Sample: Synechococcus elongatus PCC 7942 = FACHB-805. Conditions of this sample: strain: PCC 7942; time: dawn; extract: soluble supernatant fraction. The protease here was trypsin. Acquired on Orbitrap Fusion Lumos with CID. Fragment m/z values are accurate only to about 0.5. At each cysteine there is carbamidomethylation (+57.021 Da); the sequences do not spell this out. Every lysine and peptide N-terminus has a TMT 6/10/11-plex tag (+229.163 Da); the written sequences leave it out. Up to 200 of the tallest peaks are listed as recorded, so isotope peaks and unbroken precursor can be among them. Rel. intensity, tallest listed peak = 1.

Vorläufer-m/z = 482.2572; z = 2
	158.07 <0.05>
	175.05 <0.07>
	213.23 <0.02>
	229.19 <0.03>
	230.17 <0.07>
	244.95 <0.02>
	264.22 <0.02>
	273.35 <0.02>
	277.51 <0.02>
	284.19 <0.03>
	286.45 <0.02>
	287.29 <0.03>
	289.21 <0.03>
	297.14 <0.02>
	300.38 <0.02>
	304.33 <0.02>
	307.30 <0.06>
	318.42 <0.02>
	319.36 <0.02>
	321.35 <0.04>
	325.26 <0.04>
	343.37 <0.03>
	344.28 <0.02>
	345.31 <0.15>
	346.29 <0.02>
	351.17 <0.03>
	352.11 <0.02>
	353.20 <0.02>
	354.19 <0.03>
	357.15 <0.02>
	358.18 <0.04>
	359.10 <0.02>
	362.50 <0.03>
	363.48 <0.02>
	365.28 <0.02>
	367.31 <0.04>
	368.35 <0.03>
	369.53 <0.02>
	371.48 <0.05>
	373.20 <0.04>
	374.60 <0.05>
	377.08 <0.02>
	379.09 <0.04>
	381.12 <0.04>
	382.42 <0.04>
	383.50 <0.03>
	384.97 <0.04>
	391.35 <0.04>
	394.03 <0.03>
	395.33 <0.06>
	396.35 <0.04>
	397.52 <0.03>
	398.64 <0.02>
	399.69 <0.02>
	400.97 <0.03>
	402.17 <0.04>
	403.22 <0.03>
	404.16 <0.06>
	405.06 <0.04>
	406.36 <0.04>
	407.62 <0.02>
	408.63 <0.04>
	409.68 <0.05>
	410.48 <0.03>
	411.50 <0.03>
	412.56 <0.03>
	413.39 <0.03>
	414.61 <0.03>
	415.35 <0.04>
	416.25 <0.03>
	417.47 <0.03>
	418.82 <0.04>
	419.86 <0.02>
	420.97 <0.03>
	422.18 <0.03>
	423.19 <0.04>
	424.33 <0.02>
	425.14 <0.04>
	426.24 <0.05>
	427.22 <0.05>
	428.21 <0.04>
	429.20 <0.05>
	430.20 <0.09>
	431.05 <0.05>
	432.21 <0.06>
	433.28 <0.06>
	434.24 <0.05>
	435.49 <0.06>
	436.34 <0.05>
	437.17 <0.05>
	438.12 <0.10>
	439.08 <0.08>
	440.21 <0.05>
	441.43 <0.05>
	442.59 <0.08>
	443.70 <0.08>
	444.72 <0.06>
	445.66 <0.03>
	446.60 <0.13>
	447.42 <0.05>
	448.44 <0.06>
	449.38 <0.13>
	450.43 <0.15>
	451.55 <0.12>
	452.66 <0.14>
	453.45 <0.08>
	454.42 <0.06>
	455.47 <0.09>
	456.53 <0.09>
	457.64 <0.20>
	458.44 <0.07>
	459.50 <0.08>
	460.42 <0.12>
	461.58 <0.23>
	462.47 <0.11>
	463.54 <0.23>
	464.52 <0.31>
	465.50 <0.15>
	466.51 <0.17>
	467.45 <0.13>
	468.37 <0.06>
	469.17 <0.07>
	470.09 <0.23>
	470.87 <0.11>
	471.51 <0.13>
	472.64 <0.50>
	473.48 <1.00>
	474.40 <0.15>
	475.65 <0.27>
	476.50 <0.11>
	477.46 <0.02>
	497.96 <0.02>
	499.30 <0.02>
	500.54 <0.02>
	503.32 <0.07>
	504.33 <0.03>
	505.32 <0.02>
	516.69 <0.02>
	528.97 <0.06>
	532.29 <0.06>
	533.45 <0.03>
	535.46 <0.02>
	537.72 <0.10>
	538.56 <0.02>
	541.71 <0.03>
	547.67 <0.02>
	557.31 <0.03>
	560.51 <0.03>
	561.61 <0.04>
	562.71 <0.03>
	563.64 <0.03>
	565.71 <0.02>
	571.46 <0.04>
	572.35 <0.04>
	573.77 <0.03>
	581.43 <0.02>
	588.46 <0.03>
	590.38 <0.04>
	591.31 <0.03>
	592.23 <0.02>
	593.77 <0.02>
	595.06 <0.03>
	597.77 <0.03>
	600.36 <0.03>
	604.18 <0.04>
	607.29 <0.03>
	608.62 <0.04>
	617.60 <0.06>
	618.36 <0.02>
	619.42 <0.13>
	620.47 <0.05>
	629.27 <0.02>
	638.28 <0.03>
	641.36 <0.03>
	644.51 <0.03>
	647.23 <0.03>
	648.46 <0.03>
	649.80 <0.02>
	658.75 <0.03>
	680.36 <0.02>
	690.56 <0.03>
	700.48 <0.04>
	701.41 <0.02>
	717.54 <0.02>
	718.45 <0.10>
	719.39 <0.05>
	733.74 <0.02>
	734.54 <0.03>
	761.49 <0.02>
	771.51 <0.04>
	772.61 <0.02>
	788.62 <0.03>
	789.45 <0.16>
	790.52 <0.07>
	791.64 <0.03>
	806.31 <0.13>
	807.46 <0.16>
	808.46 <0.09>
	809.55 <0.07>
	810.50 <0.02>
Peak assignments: 619.42 -> y(6), 345.31 -> b(1) +D, 503.32 -> b(3) +SA, 590.38 -> b(4) +S, 718.45 -> b(5) +Q, 789.45 -> b(6) +A, 473.48 -> p-H2O^2, 504.33 -> b(3)+i, 620.47 -> y(6)+i, 719.39 -> b(5)+i, 790.52 -> b(6)+i
Sequences that fit:
1. DSASQAR (confident)
Precursor mass error: +1.5 ppm; Explained intensity: 15%; Bond coverage: 5 of 6; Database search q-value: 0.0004